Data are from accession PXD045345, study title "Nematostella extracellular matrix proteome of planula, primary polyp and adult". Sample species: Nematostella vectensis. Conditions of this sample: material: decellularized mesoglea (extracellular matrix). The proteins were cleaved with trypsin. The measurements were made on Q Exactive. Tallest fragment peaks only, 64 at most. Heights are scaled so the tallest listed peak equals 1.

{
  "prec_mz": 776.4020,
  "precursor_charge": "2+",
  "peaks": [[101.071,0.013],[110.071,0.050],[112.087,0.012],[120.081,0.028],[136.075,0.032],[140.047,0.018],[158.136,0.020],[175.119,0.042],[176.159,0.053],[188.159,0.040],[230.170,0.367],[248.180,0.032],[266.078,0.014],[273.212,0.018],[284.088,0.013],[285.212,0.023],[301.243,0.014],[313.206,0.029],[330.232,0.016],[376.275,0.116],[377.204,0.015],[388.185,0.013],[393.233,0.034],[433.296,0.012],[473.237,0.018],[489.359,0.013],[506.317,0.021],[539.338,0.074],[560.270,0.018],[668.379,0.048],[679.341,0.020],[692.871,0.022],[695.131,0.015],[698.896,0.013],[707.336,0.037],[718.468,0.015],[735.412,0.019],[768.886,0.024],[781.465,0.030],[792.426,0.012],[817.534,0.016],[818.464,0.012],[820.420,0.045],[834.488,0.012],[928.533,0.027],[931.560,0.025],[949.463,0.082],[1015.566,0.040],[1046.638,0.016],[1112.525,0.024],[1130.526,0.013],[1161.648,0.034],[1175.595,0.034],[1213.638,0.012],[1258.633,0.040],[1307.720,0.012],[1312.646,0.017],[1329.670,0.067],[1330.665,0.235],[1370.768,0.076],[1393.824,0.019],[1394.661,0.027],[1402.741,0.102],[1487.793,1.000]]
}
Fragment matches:
y1	376.28
y2	539.34
y3	668.38
y4	781.47
y5	928.53
y6	1015.57
y7	1175.60
b1	377.20
b2-CH4SO	473.24
b3-CH4SO	560.27
b4-CH4SO	707.34
b5-CH4SO	820.42
b6-CH4SO	949.46
b7-CH4SO	1112.53
Imm-F	120.08
Imm-Y	136.08
cleaved tag	230.17
Candidate sequences:
1) [TMT6plex]-M[Oxidation]C[Carbamidomethyl]SFLEYK[TMT6plex], 0.90
PTMs: a TMT 6/10/11-plex tag on the N-terminus, oxidation on M1, carbamidomethylation on C2 and a TMT 6/10/11-plex tag on K8
Calculated monoisotopic mass: 1550.7879 Da
Mass error: +1.0 ppm
Cleavages seen: 7 of 7